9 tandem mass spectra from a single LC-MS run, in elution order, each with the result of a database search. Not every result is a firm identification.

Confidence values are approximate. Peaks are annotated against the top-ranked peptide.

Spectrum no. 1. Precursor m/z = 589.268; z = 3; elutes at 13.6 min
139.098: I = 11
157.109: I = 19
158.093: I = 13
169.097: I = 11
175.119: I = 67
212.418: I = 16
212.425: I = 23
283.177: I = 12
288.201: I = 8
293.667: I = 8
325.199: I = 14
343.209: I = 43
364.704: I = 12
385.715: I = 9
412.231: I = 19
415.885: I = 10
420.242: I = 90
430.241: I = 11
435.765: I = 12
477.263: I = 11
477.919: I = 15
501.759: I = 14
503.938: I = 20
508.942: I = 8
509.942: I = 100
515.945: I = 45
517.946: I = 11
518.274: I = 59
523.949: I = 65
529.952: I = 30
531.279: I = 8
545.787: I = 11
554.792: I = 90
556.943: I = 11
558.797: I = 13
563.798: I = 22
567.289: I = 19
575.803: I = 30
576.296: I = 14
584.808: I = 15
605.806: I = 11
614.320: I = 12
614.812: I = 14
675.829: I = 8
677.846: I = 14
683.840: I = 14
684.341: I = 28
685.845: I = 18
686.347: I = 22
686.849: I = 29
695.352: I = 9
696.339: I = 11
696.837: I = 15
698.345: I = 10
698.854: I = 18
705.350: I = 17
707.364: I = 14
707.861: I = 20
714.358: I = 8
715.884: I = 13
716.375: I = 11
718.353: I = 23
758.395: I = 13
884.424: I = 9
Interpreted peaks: y1-H2O (157.109); y1-NH3 (158.093); y1 (175.119); y3-H2O (325.199); y3 (343.209); b4 2+ (385.715); y4-H3PO4 (412.231); b1 (420.242); b2 (477.263); b6-H3PO4 2+ (501.759); b3 (614.320)
Likeliest peptide: [+304.2071]-DGHRYS[+79.9663]RS[+79.9663]PAR [0.65]; or [+304.2071]-DGHRY[+79.9663]SRS[+79.9663]PAR [0.30]
These differ only in where the modification sits.

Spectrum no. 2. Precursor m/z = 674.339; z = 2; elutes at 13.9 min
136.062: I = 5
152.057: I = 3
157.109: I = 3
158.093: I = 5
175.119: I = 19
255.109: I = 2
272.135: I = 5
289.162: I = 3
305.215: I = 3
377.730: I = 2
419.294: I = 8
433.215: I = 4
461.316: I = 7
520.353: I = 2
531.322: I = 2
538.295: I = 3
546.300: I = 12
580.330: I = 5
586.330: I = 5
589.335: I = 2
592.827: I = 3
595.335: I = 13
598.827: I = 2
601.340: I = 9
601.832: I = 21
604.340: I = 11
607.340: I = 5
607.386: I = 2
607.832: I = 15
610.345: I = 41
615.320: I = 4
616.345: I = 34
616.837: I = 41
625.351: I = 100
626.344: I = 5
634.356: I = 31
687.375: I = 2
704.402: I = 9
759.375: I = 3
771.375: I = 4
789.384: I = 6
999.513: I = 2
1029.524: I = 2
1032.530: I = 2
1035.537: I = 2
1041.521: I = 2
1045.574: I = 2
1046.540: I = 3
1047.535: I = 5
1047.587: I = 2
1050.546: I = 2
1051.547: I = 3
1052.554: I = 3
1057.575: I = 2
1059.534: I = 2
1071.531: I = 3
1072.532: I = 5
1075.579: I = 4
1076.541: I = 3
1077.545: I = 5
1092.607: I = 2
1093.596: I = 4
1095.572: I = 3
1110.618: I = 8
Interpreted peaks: y1-H2O (157.109); y1-NH3 (158.093); y1 (175.119); y2-NH3 (272.135); y2 (289.162); cleaved tag (305.215); y4 (433.215); b1 (461.316); a2 (520.353); b2-NH3 (531.322); b8-H3PO4 2+ (538.295); y5 (546.300); a3 (607.386); y6-H3PO4 (615.320); prec-H3PO4 2+ (625.351); b4-H3PO4 (704.402); y8-H3PO4 (789.384); b8-H3PO4 (1075.579)
Likeliest peptide: [+304.2071]-RSSS[+79.9663]LGSNR [0.95]
Cleavages seen: 5 of 8

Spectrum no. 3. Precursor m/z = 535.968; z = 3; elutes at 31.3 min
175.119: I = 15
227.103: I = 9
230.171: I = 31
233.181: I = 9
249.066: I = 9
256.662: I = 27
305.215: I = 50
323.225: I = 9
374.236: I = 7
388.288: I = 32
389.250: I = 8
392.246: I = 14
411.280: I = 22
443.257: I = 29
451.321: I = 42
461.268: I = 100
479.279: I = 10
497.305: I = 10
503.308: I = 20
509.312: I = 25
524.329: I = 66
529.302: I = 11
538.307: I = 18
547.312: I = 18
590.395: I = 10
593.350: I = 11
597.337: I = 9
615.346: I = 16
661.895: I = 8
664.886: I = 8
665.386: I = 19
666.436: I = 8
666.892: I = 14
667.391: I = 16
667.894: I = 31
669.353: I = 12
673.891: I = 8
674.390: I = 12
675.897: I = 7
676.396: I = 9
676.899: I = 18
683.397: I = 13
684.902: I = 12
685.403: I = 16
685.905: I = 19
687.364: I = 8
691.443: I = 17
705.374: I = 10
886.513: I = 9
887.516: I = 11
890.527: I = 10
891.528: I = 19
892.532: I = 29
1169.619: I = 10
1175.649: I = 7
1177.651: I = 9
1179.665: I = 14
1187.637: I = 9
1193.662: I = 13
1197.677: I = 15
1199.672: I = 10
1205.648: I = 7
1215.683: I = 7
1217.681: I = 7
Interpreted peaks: cleaved tag (305.215); b1 (392.246); y4 2+ (411.280); y1 (451.321); b2-H3PO4 (461.268); prec-H3PO4 3+ (503.308); y6 2+ (524.329); b7-H3PO4 2+ (529.302); y2-NH3 (590.395); internal-PELTR (597.337); b4-H3PO4 (687.364); y3-NH3 (691.443)
Likeliest peptide: [+304.2071]-SS[+79.9663]PELTRK[+304.2071] [0.98]
Cleavages seen: 4 of 7

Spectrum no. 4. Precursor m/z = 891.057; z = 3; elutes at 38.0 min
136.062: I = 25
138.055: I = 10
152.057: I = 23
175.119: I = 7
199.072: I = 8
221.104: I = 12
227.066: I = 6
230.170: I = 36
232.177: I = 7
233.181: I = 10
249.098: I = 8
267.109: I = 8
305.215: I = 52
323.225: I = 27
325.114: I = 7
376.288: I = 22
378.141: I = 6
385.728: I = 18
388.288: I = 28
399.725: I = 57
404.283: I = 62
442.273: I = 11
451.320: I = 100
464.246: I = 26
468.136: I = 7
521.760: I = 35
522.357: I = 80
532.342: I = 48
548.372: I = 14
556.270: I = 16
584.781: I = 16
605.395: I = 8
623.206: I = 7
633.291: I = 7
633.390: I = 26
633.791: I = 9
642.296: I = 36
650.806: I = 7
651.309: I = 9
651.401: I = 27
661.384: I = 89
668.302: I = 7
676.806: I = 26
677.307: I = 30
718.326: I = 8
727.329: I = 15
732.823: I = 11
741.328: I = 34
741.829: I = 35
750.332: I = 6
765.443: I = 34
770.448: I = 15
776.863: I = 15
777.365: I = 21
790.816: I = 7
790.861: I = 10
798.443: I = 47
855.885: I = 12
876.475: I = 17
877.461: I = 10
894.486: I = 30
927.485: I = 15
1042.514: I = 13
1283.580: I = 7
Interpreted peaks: cleaved tag (305.215); b4 2+ (399.725); b1 (442.273); y1 (451.320); a4 (770.448); b4 (798.443); b5-NH3 (894.486)
Likeliest peptide: [+304.2071]-HLDQIM[+15.9949]MC[+57.0215]S[+79.9663]MY[+79.9663]GIC[+57.0215]K[+304.2071] [0.25]; or [+304.2071]-HLDQIMM[+15.9949]C[+57.0215]S[+79.9663]MY[+79.9663]GIC[+57.0215]K[+304.2071] [0.25]; or [+304.2071]-HLDQIMMC[+57.0215]S[+79.9663]M[+15.9949]Y[+79.9663]GIC[+57.0215]K[+304.2071] [0.10]; or none of these [0.40]
These differ only in where the modification sits.

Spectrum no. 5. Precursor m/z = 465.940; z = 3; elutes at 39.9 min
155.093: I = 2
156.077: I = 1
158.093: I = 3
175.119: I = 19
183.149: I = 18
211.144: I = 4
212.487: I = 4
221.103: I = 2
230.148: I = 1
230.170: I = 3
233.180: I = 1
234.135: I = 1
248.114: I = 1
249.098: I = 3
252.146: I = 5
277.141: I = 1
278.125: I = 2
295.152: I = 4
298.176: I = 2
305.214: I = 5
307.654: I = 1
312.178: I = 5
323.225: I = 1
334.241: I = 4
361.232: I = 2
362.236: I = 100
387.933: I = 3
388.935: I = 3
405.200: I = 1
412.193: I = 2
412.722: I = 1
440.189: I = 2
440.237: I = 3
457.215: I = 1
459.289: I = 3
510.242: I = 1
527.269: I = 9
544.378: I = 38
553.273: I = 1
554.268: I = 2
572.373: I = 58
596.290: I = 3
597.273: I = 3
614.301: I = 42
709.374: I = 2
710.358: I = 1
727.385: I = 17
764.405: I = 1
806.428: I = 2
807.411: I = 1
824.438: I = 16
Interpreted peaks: y1-NH3 (158.093); y1 (175.119); internal-PL-CO (183.149); internal-PL (211.144); y2-NH3 (295.152); internal-PLS (298.176); cleaved tag (305.214); y5 2+ (307.654); y2 (312.178); a1 (334.241); b1 (362.236); y7 2+ (412.722); internal-SSQH (440.189); y3 (440.237); b2 (459.289); y4-NH3 (510.242); y4 (527.269); a3 (544.378); b3 (572.373); y5-H2O (596.290); y5-NH3 (597.273); y5 (614.301); y6-H2O (709.374); y6-NH3 (710.358); y6 (727.385); y7-H2O (806.428); y7-NH3 (807.411); y7 (824.438)
Likeliest peptide: [+304.2071]-GPLPLSSQHR [0.99]
Cleavages seen: 9 of 9

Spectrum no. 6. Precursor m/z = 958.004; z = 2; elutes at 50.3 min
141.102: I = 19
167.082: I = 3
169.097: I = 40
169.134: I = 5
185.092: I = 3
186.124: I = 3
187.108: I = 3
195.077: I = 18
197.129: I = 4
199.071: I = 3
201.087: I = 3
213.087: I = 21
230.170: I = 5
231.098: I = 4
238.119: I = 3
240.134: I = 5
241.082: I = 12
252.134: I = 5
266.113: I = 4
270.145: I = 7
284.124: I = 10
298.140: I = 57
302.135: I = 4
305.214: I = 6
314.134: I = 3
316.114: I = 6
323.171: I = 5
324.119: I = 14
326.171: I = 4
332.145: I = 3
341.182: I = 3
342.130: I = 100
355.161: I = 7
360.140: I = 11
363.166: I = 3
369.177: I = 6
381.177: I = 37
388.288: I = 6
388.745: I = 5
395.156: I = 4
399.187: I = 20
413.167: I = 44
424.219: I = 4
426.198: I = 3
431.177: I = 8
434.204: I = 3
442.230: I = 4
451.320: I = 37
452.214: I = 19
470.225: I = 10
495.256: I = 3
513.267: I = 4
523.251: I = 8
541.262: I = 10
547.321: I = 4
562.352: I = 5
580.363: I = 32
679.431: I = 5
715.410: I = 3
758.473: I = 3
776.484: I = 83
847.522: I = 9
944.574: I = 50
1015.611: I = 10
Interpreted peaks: internal-AP-CO (141.102); internal-AP (169.097); internal-PV-CO (169.134); internal-PV (197.129); internal-AE (201.087); a2 (231.098); internal-APA (240.134); b2-H2O (241.082); internal-TAP-H2O (252.134); internal-TAP (270.145); internal-ETA-H2O (284.124); internal-PAE (298.140); internal-ETA (302.135); cleaved tag (305.214); internal-PVE (326.171); a3 (332.145); internal-TAPA (341.182); b3-H2O (342.130); b3 (360.140); internal-APAE (369.177); internal-ETAP (399.187); b4-H2O (413.167); b4 (431.177); y1 (451.320); internal-PAETA (470.225); internal-PAETAA (541.262); y2-H2O (562.352); y2 (580.363); y3 (679.431); y4-H2O (758.473); y4 (776.484); y5 (847.522); y6 (944.574); y7 (1015.611)
Likeliest peptide: [+42.0106]-SETAPAETAAPAPVEK[+304.2071] [0.99]
Cleavages seen: 9 of 15

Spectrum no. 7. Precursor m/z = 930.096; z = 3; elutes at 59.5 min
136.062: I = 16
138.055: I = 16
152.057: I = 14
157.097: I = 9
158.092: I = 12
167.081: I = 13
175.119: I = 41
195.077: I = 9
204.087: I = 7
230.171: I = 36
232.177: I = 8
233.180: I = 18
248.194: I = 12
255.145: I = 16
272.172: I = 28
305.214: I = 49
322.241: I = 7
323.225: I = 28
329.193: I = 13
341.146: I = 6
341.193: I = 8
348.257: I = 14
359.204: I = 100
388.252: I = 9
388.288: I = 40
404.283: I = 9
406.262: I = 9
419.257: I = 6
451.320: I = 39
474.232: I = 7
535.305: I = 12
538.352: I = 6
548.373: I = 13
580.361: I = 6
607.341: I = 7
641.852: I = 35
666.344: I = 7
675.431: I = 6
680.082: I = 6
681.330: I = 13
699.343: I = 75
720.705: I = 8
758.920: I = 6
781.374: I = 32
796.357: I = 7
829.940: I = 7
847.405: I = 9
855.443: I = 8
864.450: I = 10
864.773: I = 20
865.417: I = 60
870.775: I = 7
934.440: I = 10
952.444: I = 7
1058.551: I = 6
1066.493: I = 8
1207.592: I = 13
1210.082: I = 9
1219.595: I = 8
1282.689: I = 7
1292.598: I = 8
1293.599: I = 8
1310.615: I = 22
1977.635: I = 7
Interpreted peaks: y1-NH3 (158.092); y1 (175.119); y2-NH3 (255.145); y2 (272.172); cleaved tag (305.214); internal-PQD (341.146); y3-H2O (341.193); y3 (359.204); b1 (406.262); y4 (474.232); b2 (535.305); b5 2+ (607.341); b6-H3PO4 2+ (641.852); b3 (666.344); y6-H2O (681.330); y6 (699.343); b4 (781.374); b10-H3PO4 2+ (864.450); y8-H3PO4 (865.417); y9-H3PO4 (952.444); y10-H3PO4 (1066.493); b6-H3PO4 (1282.689); y12-H3PO4 (1310.615)
Likeliest peptide: [+304.2071]-TEMDK[+304.2071]S[+79.9663]PFNSPS[+79.9663]PQDSPR [0.99]
Cleavages seen: 10 of 17

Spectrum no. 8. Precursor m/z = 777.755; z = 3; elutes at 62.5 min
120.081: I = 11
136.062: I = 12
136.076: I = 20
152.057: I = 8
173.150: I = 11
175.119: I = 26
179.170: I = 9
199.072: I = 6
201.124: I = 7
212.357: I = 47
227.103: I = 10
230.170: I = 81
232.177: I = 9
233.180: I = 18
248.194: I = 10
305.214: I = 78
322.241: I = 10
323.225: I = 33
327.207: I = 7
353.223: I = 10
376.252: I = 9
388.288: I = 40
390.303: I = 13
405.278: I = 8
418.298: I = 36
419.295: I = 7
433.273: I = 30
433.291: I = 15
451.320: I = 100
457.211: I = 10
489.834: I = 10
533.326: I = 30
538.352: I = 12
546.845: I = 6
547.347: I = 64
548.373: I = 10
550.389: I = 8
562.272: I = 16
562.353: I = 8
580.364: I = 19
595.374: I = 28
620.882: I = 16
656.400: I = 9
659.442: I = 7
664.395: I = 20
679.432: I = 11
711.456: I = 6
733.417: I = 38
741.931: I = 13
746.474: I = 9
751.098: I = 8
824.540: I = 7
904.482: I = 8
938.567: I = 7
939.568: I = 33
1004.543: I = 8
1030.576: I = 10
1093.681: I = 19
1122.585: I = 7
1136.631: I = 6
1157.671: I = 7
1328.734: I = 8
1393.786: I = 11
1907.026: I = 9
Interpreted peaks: immonium F (120.081); cleaved tag (305.214); a1 (405.278); b1 (433.273); b2 2+ (433.291); y1 (451.320); b3 2+ (489.834); y2 (538.352); b4 2+ (547.347); y3 (595.374); b5 2+ (620.882); b6 2+ (656.400); y4-H3PO4 (664.395); b8-NH3 2+ (733.417); b8 2+ (741.931); b4 (1093.681)
Likeliest peptide: [+304.2071]-QK[+304.2071]LDFAGNSS[+79.9663]GSK[+304.2071] [0.85]; or [+304.2071]-QK[+304.2071]LDFAGNS[+79.9663]SGSK[+304.2071] [0.10]
These differ only in where the modification sits.
Cleavages seen: 10 of 12

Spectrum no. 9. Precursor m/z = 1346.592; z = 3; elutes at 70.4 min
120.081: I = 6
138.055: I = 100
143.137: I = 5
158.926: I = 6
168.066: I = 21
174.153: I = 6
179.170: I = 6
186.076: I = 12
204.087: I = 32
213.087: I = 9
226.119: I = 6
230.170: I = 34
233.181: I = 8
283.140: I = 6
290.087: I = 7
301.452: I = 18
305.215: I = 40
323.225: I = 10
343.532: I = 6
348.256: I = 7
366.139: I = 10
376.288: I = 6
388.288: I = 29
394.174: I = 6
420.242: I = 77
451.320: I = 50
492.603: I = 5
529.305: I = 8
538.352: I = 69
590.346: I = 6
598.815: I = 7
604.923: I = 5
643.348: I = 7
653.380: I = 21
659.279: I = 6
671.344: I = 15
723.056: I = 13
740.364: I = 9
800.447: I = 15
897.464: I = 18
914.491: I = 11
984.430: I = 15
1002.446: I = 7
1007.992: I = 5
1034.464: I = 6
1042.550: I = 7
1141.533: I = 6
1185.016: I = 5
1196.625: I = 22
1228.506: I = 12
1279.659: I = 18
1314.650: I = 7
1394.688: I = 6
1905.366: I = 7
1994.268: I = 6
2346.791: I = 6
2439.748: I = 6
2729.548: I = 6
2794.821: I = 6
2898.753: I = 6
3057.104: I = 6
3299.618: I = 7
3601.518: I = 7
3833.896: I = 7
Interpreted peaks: immonium F (120.081); internal-PGQ (283.140); cleaved tag (305.215); b1 (420.242); y1 (451.320); a2 (529.305); y2 (538.352); y8 2+ (598.815); a3 (643.348); y3 (653.380); internal-PGQNFD (659.279); b3 (671.344); b4-H3PO4 (740.364); y4 (800.447); y5-NH3 (897.464); y5 (914.491); b6-H3PO4 (984.430); y6 (1042.550); b15-H3PO4 2+ (1185.016); y8 (1196.625); b8-H3PO4 (1228.506); y9-CH4SO (1279.659); y10-CH4SO (1394.688); y25-NH3 (3601.518)
Likeliest peptide: [+304.2071]-DHNS[+79.9663]EDEDEDK[+304.2071]YADDIDM[+15.9949]PGQNFDSK[+304.2071] [0.99]
Cleavages seen: 9 of 25

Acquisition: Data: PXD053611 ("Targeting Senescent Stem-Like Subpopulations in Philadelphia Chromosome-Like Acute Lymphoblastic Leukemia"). Source organism: Mus musculus. The digesting enzyme was trypsin. The mass spectrometer used was Q Exactive HF, with HCD as the fragmentation method.